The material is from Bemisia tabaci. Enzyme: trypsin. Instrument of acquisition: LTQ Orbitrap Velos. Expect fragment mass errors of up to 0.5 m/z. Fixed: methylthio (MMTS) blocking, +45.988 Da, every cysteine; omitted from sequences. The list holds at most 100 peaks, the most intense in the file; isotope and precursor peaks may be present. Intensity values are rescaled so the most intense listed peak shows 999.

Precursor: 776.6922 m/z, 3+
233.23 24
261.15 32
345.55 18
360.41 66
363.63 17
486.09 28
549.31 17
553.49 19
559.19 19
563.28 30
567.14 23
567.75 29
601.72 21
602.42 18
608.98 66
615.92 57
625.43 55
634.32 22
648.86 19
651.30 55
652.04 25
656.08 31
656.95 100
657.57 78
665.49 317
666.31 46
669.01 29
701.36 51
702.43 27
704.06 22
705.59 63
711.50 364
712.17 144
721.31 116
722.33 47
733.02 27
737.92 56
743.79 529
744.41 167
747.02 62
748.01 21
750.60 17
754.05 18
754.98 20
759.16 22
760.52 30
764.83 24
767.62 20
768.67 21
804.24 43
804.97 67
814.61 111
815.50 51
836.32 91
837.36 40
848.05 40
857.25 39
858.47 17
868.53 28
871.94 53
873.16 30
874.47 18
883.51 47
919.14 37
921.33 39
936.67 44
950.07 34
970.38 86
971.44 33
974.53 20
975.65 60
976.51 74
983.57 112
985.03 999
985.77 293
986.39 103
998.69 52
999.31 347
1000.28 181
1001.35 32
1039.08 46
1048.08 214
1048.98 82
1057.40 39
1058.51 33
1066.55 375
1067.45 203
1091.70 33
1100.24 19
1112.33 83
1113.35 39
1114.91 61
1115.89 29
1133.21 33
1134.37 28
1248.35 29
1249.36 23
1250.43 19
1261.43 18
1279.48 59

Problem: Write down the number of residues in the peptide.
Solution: Its length is 20 residues.

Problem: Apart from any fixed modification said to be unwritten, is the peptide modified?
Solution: No, nothing to report.

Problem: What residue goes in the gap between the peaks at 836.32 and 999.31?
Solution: Delta = 162.99; match: tyrosine (Y) (residue mass 163.06).

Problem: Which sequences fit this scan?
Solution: VPYPEDKYSHIYDSAAEESK
How sure: secure

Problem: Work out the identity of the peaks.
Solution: y5 563.28; y11++ 625.43; y6 634.32; b11++ 665.49; y12++ 669.01; b6 701.36; b6 M+1 702.43; y18+++ 711.50; y7 721.31; y7 M+1 722.33; y19+++ 743.79; b12++ 747.02; y14++ 814.61; y8 836.32; y8 M+1 837.36; y15++ 871.94; b15++ 883.51; b17++ 983.57; y17++ 985.03; y9 999.31; y9 M+1 1000.28; b18++ 1048.08; y18++ 1066.55; y10 1112.33; y10 M+1 1113.35

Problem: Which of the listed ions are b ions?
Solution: b6, b11, b12, b15, b17 and b18.

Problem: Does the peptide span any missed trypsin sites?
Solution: 1 in total, after K7.

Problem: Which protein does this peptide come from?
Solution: ATP synthase subunit d, mitochondrial (BEMITA_LOCUS1298, A0A9N9ZY25), residues 78 to 97.

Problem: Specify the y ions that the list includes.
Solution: y5, y6, y7, y8, y9, y10, y11, y12, y14, y15, y17, y18 and y19.